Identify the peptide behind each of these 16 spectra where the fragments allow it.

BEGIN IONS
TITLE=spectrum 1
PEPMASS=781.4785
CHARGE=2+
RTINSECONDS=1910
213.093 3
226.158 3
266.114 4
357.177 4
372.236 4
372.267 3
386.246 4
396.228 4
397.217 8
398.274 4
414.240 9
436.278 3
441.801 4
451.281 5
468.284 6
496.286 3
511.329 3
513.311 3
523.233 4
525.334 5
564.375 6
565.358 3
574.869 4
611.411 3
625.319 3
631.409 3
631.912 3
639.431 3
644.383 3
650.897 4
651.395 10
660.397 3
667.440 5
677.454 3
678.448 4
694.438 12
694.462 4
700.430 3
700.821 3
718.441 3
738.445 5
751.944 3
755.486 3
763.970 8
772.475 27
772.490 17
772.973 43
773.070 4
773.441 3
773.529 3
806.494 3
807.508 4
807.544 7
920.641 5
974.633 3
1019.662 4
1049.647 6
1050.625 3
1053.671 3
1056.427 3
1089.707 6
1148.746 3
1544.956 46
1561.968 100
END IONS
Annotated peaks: y3 +KPK = 372.267, y5 +K(+57.02)H = 694.438, y6 +L = 807.544, y8 +EL = 1049.647, y8^2+ = 525.334, y9 +V = 1148.746, y9^2+ = 574.869, y10^2+ +L = 631.409, b4 = 414.240, b5 +V = 513.311, y2-H2O = 226.158, b2-NH3 = 213.093, b4-H2O = 396.228, b4-NH3 = 397.217, b5-NH3 = 496.286, b6-NH3 = 625.319, b11-H2O^2+ = 650.897, b11-NH3^2+ = 651.395, a4 = 386.246, parent-H2O^2+ = 772.475, parent-NH3^2+ = 772.973, parent = 1561.968, internal K(+57.02)HK = 451.281, y10^2+ iso1 = 631.912
Likeliest peptide: QTALVELLK(+57.02)HKPK (outside chance) / QTALVELLKH(+57.02)KPK (outside chance)
These differ only in where the modification sits.

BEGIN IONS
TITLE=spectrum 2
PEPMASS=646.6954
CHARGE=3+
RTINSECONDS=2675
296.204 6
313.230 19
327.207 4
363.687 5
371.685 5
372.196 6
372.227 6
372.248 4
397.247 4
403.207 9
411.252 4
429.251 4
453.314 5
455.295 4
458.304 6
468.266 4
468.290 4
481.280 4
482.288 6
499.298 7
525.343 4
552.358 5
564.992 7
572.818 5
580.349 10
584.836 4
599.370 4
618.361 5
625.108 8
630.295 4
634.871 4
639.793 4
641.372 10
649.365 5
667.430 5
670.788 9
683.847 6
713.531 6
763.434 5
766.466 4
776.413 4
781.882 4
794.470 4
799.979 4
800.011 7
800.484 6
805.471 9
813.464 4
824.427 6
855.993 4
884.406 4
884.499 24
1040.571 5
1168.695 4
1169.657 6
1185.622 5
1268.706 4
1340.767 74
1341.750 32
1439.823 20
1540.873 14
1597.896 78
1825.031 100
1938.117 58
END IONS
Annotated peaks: y11^2+ = 572.818, y13 +PV = 1340.767, y14 +V = 1439.823, y15 +T = 1540.873, y16 +G = 1597.896, y17^2+ +I = 855.993, y18^2+ +G = 884.499, y19 +G = 1825.031, b6 = 499.298, b13^2+ = 618.361, y4-NH3 = 397.247, b6-H2O = 481.280, b7-H2O = 580.349, parent = 1938.117, internal TGMI = 403.207
Likeliest peptide: IGGIGTVPVGRVETGMIKPG (probable)
Mass error: -6.4 ppm

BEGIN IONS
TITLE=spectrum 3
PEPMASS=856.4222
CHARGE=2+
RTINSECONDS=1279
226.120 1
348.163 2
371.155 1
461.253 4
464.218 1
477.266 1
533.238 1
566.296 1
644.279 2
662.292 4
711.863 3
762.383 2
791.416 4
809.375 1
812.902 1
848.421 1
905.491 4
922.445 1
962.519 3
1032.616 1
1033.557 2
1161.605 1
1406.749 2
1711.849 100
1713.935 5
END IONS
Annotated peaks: y4 = 461.253, y7 +SKD = 791.416, y11 = 1161.605, y14^2+ +GGF = 711.863, y15^2+ +T = 762.383, y16^2+ +T = 812.902, b6-H2O = 533.238, b7-H2O = 662.292, parent = 1711.849
Likeliest peptide: STTGGFEAGISKDGQTR (probable)
Mass error: +7.3 ppm

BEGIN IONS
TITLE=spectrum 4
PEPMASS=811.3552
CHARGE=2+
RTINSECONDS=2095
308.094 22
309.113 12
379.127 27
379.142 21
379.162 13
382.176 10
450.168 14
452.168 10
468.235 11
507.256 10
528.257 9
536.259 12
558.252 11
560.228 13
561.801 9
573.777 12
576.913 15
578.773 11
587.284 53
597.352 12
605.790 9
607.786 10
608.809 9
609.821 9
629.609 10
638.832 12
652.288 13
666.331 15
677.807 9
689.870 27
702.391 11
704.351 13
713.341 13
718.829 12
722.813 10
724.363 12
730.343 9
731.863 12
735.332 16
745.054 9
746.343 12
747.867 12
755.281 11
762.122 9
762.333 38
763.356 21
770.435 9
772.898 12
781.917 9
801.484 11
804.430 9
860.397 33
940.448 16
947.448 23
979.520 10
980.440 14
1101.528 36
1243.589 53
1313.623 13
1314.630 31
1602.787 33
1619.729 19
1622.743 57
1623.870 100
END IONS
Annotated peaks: y2 +C(+57.02)E = 308.094, y3 +A = 379.127, y4 +A = 450.168, y8 = 860.397, b6 = 762.333, b9 +PEL = 1101.528, b11 +AA = 1243.589, b12 +A = 1314.630
Likeliest peptide: EAC(+57.02)KWSPELAAAC(+57.02)E (uncertain)

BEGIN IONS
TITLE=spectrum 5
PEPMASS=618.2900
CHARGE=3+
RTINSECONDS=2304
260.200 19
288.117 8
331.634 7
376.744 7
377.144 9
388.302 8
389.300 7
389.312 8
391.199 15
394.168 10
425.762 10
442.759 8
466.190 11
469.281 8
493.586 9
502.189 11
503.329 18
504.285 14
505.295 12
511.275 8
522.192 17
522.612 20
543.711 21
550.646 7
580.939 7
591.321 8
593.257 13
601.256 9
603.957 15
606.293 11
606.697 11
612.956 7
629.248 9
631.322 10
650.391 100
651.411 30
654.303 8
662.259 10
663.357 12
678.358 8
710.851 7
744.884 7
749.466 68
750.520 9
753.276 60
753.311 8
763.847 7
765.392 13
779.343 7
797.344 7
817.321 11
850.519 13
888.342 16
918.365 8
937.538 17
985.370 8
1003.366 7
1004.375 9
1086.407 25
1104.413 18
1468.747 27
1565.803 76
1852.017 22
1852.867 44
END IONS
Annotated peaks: y2 +LK = 260.200, y3 +K = 388.302, y4 +D = 503.329, y5 +F = 650.391, y6 +V = 749.466, y7 +T = 850.519, y7^2+ = 425.762, y8 +S = 937.538, y8^2+ = 469.281, y12 = 1468.747, y13 +P = 1565.803, b4 = 522.192, b6 +AC(+57.02) = 753.276, b6^2+ = 377.144, b8 +YS = 1003.366, b8^2+ = 502.189, b9 +T = 1104.413, b13^2+ = 797.344, b5-H2O^2+ = 288.117, b8-H2O = 985.370, b9-H2O = 1086.407, b9-H2O^2+ = 543.711, parent = 1852.867, internal PHAC(+57.02) = 466.190, internal FDKL = 504.285, b8 iso1 = 1004.375
Likeliest peptide: (+57.02)-DDPHAC(+57.02)YSTVFDKLK (uncertain) / DDPH(+57.02)AC(+57.02)YSTVFDKLK (outside chance) / DD(+57.02)PHAC(+57.02)YSTVFDKLK (outside chance) / D(+57.02)DPHAC(+57.02)YSTVFDKLK (outside chance)
These differ only in where the modification sits.

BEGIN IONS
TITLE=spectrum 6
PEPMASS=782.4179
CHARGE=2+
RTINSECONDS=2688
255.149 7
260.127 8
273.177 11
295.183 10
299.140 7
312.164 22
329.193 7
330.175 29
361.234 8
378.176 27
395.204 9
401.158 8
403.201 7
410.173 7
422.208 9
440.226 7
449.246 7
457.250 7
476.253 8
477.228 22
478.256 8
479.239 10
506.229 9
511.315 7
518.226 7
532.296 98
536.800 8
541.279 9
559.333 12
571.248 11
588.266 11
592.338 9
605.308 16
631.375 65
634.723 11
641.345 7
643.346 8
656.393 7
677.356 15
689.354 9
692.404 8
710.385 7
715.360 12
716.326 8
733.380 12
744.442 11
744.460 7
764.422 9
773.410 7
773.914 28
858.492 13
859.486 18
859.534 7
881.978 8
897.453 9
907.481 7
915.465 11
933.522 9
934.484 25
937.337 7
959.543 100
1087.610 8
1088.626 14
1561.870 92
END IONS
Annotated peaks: y4 = 532.296, y5 +V = 631.375, y6 +L = 744.442, y7 +N = 858.492, y8 +T = 959.543, y9 +Q = 1087.610, b3 +VTE = 330.175, b4 +F = 477.228, b5 +Q = 605.308, y2-NH3 = 255.149, b3-H2O = 312.164, b5-NH3 = 588.266, b8-H2O = 915.465, a4 = 449.246, parent-H2O^2+ = 773.410, parent-NH3^2+ = 773.914, internal VPYP = 457.250, internal TEFQ = 506.229
Likeliest peptide: VTEFQTNLVPYPR (probable)
Mass error: +7.6 ppm

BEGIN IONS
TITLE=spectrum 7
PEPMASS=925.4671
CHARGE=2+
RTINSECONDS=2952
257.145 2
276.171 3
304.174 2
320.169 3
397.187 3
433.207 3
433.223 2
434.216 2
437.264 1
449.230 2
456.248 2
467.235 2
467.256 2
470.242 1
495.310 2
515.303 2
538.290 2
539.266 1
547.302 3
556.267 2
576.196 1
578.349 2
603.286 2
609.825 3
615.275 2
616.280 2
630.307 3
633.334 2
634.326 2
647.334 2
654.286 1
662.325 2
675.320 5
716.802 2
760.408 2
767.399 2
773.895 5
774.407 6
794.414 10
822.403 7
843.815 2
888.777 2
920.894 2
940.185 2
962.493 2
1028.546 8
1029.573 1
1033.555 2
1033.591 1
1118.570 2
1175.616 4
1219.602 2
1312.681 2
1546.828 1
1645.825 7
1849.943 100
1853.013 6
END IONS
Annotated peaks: y5 = 433.207, y7 +SI = 633.334, y11 = 1028.546, y12 +F = 1175.616, y13 +H = 1312.681, y15^2+ +YA = 773.895, y16 +V = 1645.825, b2 +(+57.02)-FV = 304.174, b3 +Y = 467.235, b5 +AH = 675.320, b6 +F = 822.403, b3-H2O = 449.230, a2 = 276.171, a5 = 647.334, parent = 1849.943
Likeliest peptide: (+57.02)-FVYAHFPINASIGGDGK (uncertain)

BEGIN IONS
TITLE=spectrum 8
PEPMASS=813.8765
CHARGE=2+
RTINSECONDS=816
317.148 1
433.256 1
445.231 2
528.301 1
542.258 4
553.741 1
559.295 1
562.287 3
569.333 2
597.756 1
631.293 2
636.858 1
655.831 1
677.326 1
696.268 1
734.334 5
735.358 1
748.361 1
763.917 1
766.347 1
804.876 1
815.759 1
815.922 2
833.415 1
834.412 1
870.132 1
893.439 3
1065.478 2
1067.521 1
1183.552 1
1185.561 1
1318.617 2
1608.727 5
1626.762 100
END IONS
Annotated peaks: y5 = 562.287, y6 +D = 677.326, y7 +G = 734.334, y8 +V = 833.415, y10 +AY = 1067.521, y12^2+ +KD = 655.831, y14^2+ +GQ = 748.361, b4 = 445.231, b6 +DA = 631.293, b8 +YV = 893.439, b10 +GD = 1065.478, b11^2+ +E = 597.756, parent-H2O^2+ = 804.876, parent = 1626.762
Likeliest peptide: MGQKDAYVGDEAQSK (probable)
Mass error: +1.8 ppm

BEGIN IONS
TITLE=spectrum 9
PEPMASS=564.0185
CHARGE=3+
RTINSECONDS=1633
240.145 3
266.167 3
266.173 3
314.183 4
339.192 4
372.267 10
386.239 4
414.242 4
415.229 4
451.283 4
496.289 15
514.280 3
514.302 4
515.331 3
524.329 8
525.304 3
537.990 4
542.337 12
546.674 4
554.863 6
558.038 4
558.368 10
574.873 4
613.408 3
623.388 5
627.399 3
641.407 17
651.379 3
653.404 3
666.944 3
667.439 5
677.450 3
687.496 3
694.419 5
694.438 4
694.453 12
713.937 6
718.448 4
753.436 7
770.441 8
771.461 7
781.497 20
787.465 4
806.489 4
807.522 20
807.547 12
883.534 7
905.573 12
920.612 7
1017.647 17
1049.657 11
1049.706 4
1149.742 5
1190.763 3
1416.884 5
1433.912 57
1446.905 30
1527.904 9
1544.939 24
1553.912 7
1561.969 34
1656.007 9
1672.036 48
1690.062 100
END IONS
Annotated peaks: y3 +KPK = 372.267, y5 +KH(+57.02) = 694.438, y6 +L = 807.522, y7 +L = 920.612, y8 +E = 1049.657, y9^2+ +V = 574.873, y12 +TAL = 1433.912, y13 +Q = 1561.969, y13^2+ = 781.497, b5 = 542.337, b6 +V = 641.407, b7 +E = 770.441, b8 +L = 883.534, b12 = 1446.905, y12-NH3 = 1416.884, y13-NH3 = 1544.939, b5-H2O = 524.329, b5-NH3 = 525.304, b6-H2O = 623.388, b7-NH3 = 753.436, b11-NH3^2+ = 651.379, a6 = 613.408, parent = 1690.062, internal QTAL = 414.242, internal KH(+57.02)K = 451.283
Likeliest peptide: KQTALVELLKH(+57.02)KPK (outside chance) / KQTALVELLK(+57.02)HKPK (outside chance)
These differ only in where the modification sits.

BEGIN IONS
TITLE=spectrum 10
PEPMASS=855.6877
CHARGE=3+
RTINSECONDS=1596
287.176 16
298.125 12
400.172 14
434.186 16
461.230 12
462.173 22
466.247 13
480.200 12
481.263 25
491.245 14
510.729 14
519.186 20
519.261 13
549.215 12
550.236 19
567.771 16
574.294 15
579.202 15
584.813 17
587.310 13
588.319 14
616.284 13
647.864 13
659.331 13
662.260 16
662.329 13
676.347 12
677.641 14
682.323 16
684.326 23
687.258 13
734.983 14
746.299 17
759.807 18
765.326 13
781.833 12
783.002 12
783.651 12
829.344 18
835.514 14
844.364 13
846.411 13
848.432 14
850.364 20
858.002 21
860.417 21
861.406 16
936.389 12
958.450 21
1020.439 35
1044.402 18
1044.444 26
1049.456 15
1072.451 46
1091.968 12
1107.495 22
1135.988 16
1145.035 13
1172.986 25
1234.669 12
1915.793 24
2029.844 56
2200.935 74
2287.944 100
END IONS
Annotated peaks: no ion series assigned
Likeliest peptide: unknown

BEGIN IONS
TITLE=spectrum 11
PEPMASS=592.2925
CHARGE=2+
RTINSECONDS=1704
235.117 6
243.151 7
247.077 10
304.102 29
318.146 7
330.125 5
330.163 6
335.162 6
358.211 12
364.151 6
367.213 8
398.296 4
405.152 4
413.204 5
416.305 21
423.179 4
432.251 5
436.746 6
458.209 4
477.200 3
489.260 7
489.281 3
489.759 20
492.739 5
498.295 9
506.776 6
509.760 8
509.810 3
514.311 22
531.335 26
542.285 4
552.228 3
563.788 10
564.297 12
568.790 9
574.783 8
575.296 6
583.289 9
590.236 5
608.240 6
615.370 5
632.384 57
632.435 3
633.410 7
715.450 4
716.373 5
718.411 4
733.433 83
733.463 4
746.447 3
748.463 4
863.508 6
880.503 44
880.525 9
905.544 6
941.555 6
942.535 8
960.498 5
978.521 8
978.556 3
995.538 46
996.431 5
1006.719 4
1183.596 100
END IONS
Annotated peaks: y3 +KLR = 416.305, y4 +D = 531.335, y5 +T = 632.384, y6 +T = 733.433, y7 +F = 880.503, y8 +D = 995.538, y9^2+ +M = 563.788, b3 +GMD = 304.102, b5 +FT = 552.228, y3-H2O = 398.296, y4-NH3 = 514.311, y6-H2O^2+ = 358.211, y8-H2O^2+ = 489.260, y8-NH3^2+ = 489.759, parent = 1183.596
Likeliest peptide: GMDFTTDKLR (secure)
Mass error: +0.1 ppm

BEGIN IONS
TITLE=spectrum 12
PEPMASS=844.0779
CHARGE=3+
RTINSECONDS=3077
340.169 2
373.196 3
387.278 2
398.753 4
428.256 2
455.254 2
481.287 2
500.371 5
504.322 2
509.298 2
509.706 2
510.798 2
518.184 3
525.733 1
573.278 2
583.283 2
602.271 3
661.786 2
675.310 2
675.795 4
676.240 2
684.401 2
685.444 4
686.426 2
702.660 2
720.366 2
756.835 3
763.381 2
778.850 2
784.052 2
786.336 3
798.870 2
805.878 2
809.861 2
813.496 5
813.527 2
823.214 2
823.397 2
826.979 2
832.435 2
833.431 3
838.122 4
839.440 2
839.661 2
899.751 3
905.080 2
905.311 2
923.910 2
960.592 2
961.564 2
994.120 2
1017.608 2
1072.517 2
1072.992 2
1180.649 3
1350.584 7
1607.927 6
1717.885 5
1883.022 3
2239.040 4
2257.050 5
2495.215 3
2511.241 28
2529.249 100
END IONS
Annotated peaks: y3 +IVR = 387.278, y4 +L = 500.371, y6 +NA = 685.444, y7 +Q = 813.496, y8 +F = 960.592, y9 +G = 1017.608, y9^2+ = 509.298, y10 +Y = 1180.649, y14 = 1607.927, b11 = 1350.584, b11^2+ = 675.795, b19 = 2257.050, b7-H2O = 905.311, b10-H2O^2+ = 602.271, b19-H2O = 2239.040
Likeliest peptide: QN(+0.98)C(+57.02)DQFEKLGEYGFQNALIVR (outside chance) / QNC(+57.02)DQFEKLGEYGFQNALIVR with an M+1 precursor (outside chance) / Q(+0.98)NC(+57.02)DQFEKLGEYGFQNALIVR (outside chance) / QNC(+57.02)DQ(+0.98)FEKLGEYGFQNALIVR (outside chance)

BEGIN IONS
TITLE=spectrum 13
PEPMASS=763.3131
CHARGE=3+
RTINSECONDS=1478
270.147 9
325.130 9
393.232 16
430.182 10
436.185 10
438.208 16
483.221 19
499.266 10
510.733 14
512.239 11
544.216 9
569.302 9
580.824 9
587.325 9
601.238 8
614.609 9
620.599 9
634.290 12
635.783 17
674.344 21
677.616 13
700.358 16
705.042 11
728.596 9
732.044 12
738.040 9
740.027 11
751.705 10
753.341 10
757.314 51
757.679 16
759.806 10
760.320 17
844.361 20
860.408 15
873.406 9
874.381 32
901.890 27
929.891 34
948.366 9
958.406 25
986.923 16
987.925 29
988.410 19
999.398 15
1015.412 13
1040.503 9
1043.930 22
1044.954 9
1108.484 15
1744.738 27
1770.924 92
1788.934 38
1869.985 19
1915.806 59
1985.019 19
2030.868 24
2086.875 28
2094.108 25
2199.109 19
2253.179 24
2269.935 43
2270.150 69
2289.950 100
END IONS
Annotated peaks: y3 +FAR = 393.232, y6 +SGH = 674.344, y8 +GE = 860.408, y9^2+ +C(+57.02) = 510.733, y11^2+ +YS = 635.783, y15^2+ = 844.361, y16 +G = 1744.738, y18^2+ +GG = 929.891, y19 +G = 1915.806, y19^2+ = 958.406, y20^2+ +G = 986.923, y21^2+ +G = 1015.412, y22 +G = 2086.875, y22^2+ = 1043.930, b9 = 544.216, b10 +G = 601.238, b22^2+ = 948.366, b12-H2O = 753.341, parent-H2O^3+ = 757.314
Likeliest peptide: SGGGGGGGGGGLSC(+57.02)YSC(+57.02)GESGHFAR (probable)
Mass error: +1.9 ppm

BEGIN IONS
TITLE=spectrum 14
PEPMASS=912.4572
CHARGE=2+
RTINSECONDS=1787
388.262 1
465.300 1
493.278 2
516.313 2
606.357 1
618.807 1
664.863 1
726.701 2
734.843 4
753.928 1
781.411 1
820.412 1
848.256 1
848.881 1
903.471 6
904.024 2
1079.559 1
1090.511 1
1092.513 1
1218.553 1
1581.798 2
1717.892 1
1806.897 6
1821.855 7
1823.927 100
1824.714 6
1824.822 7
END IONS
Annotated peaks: y4 = 388.262, y5 +Q = 516.313, y11 = 1090.511, y12 +Q = 1218.553, y14^2+ +HI = 734.843, y15 +L = 1581.798, b4 = 493.278, b5 +I = 606.357
Likeliest peptide: EILHIQGGQC(+57.02)GN(+0.98)QIGAK (favoured) / EILHIQGGQ(+0.98)C(+57.02)GNQIGAK (outside chance)
These differ only in where the modification sits.

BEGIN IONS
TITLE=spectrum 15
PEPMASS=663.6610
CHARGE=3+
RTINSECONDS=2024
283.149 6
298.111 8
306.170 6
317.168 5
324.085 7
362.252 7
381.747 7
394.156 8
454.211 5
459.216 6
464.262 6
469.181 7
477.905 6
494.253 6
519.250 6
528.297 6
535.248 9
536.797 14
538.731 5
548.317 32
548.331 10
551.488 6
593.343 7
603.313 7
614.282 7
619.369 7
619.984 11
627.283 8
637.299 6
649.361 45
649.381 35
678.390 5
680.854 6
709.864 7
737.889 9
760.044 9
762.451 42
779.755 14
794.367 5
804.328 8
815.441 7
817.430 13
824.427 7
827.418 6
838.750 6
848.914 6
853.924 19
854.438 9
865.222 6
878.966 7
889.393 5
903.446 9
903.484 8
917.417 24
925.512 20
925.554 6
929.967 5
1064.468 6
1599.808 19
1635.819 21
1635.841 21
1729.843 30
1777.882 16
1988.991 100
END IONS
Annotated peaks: y3 +SKK = 362.252, y5 +GE = 548.317, y6 +T = 649.361, y7 +I = 762.451, y8 +Y = 925.512, y9^2+ +F = 536.797, y10^2+ +I = 593.343, y15 = 1729.843, y16^3+ +K = 619.984, b7 = 804.328, b8 +I = 917.417, b8^2+ = 459.216, b9 +F = 1064.468, b10^2+ +Y = 614.282, b7-NH3^2+ = 394.156, parent = 1988.991
Likeliest peptide: MKEGQN(+0.98)DIFYITGESKK (favoured) / MKEGQ(+0.98)NDIFYITGESKK (outside chance)
These differ only in where the modification sits.

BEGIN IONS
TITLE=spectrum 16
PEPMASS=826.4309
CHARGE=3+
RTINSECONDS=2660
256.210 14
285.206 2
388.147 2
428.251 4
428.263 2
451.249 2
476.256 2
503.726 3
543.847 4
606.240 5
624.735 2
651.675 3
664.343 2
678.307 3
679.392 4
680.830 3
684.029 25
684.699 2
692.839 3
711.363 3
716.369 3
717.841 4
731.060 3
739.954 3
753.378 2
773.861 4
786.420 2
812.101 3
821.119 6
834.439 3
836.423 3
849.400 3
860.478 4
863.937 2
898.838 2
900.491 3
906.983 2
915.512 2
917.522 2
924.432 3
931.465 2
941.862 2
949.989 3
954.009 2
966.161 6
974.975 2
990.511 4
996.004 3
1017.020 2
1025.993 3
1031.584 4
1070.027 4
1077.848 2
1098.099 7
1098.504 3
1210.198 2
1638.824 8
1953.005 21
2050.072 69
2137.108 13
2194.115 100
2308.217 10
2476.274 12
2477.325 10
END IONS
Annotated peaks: no ion series assigned
Likeliest peptide: unassigned

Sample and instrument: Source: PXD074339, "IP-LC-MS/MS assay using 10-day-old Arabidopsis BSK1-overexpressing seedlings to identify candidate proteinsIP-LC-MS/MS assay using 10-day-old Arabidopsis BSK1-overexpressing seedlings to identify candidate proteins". Derived from Arabidopsis thaliana. The study seeks proteins that interact with the kinase BSK1 in Arabidopsis. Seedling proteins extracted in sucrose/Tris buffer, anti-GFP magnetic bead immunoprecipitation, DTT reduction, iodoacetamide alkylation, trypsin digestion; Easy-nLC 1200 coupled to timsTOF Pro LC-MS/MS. Experimental condition: material: seedlings; time: 10 days; extract: anti-GFP immunoprecipitation. enzyme=trypsin. Precursors were fragmented using CID; instrument: timsTOF Pro.